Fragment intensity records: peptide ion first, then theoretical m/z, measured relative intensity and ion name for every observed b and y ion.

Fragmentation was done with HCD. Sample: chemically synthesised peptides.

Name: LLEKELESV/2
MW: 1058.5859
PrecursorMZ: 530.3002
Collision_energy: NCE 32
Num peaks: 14
118.086 52 y1
205.118 100 y2
227.175 43 b2
334.161 2 y3
356.218 18 b3
428.245 6 b7++
484.313 10 b4
613.356 28 b5
704.383 21 y6
726.440 23 b6
833.425 74 y7
855.482 32 b7
942.514 18 b8
946.509 31 y8

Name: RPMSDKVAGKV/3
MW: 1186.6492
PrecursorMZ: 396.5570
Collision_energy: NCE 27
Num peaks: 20
118.086 21 y1
237.158 4 y5++
246.181 10 y2
254.161 15 b2
301.205 7 y6++
303.203 19 y3
374.240 74 y4
385.202 30 b3
407.716 22 b7++
443.234 6 b8++
471.745 6 b9++
472.234 19 b4
473.308 35 y5
535.792 49 b10++
587.261 100 b5
601.403 5 y6
715.356 59 b6
814.424 7 b7
885.461 11 b8
942.483 9 b9

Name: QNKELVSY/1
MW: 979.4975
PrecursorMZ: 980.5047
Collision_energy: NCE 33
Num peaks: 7
243.109 70 b2
371.204 21 b3
500.246 100 b4
613.330 70 b5
712.399 70 b6
738.403 15 y6
799.431 18 b7

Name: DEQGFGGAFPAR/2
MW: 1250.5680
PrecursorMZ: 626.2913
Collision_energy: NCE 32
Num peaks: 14
175.119 10 y1
245.077 26 b2
246.156 2 y2
343.209 38 y3
373.135 10 b3
430.157 22 b4
490.277 21 y4
561.314 10 y5
577.225 2 b5
618.336 27 y6
675.357 100 y7
822.426 29 y8
879.447 65 y9
1007.506 10 y10

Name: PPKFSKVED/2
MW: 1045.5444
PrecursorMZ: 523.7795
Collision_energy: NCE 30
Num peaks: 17
134.045 11 y1
195.113 7 b2
263.087 12 y2
323.208 5 b3
343.205 4 b6++
362.156 5 y3
392.739 19 b7++
426.727 15 y7++
457.261 70 b8++
475.253 100 y8++
490.251 2 y4
577.283 6 y5
685.403 17 b6
724.351 22 y6
784.472 23 b7
852.446 16 y7
949.499 37 y8

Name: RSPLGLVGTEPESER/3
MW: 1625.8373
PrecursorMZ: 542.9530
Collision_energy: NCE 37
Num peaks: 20
175.119 13 y1
244.140 3 b2
256.153 2 b5++
304.162 2 y2
309.148 18 y5++
312.695 3 b6++
391.194 19 y3
454.277 3 b4
511.299 54 b5
520.236 10 y4
617.289 100 y5
624.383 84 b6
723.451 17 b7
746.332 9 y6
780.473 12 b8
847.379 8 y7
881.520 3 b9
904.401 36 y8
1003.469 4 y9
1010.563 4 b10

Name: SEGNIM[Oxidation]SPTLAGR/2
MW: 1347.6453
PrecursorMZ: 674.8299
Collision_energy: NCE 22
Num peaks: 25
175.119 5 y1
217.082 18 b2
232.140 43 y2
274.103 5 b3
303.178 36 y3
388.146 31 b4
416.262 8 y4
424.718 2 y8++
481.260 13 y9++
501.230 45 b5
517.309 3 y5
538.282 11 y10++
566.793 69 y11++
614.362 53 y6
648.266 27 b6
701.394 85 y7
735.298 13 b7
848.429 100 y8
933.398 2 b9
961.514 27 y9
1046.482 7 b10
1075.556 3 y10
1117.519 11 b11
1132.578 11 y11
1174.541 1 b12

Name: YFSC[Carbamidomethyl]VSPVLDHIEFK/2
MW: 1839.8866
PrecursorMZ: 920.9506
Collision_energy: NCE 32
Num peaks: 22
147.113 9 y1
294.181 17 y2
311.139 42 b2
398.171 18 b3
423.224 9 y3
536.308 10 y4
549.303 4 y9++
558.202 6 b4
592.819 7 y10++
657.270 2 b5
673.367 40 y5
722.369 3 y12++
765.885 9 y13++
788.394 16 y6
901.478 23 y7
1000.546 9 y8
1097.599 94 y9
1184.631 100 y10
1283.699 29 y11
1305.593 3 b11
1443.730 11 y12
1530.762 28 y13

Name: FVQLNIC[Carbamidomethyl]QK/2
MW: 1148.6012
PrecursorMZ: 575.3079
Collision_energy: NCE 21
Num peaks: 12
147.113 8 y1
247.144 39 b2
375.203 34 b3
435.202 12 y3
452.239 80 y7++
488.287 10 b4
501.774 12 y8++
548.286 12 y4
662.329 41 y5
775.413 41 y6
903.472 100 y7
1002.540 10 y8

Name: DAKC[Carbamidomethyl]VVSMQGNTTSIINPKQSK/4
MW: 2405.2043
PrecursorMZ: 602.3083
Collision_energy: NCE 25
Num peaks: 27
147.113 9 y1
187.071 5 b2
337.171 5 b6++
362.203 4 y3
380.687 11 b7++
446.207 6 b8++
505.942 14 y14+++
507.801 7 y9++
510.236 3 b9++
538.747 3 b10++
549.622 9 y15+++
558.325 25 y10++
574.265 34 b5
578.633 4 y16+++
587.351 16 y5
608.848 16 y11++
665.870 23 y12++
673.334 31 b6
694.381 100 y13++
701.394 13 y6
758.410 49 y14++
760.366 32 b7
814.478 7 y7
823.930 12 y15++
867.446 36 y16++
891.406 8 b8
1014.594 6 y9